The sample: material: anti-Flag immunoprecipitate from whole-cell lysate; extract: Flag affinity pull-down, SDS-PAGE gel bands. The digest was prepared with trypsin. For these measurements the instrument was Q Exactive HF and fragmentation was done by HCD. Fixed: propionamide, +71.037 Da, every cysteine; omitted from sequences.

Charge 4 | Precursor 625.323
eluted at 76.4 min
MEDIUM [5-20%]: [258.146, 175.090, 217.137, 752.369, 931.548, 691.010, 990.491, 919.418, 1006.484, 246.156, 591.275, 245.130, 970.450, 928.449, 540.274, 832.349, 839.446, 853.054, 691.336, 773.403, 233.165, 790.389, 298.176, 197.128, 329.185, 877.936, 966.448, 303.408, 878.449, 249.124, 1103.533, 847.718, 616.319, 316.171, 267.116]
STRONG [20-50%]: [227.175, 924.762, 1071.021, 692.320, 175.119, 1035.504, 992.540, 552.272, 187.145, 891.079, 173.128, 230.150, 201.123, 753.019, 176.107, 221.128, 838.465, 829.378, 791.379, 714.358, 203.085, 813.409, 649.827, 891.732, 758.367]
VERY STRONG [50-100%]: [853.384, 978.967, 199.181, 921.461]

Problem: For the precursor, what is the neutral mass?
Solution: 2497.263 Da, calculated as (m/z − 1.00728) × 4.

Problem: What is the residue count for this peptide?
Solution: Number of residues: 22.

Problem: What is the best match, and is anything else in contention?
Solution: ILMAIDSELVDRDVVHTSEEAR (99%)

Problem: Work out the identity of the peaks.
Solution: {"978.967": "y(17)²⁺", "199.181": "a(2)", "921.461": "y(16)²⁺", "227.175": "b(2)", "1071.021": "y(19)²⁺", "692.320": "y(6)", "175.119": "y(1)", "1035.504": "y(18)²⁺", "829.378": "y(7)", "714.358": "y(19)³⁺", "813.409": "y(14)²⁺", "649.827": "y(11)²⁺", "246.156": "y(2)", "591.275": "y(5)", "970.450": "y(17)-NH3²⁺", "928.449": "y(8)", "877.936": "y(15)²⁺", "316.171": "int(LMA)"}

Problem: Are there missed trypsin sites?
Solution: Uncut after R12; total 1.

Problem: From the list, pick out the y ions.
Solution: y1, y2, y5, y6, y7, y8, y11, y14, y15, y16, y17, y18 and y19.

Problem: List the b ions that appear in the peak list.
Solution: b2.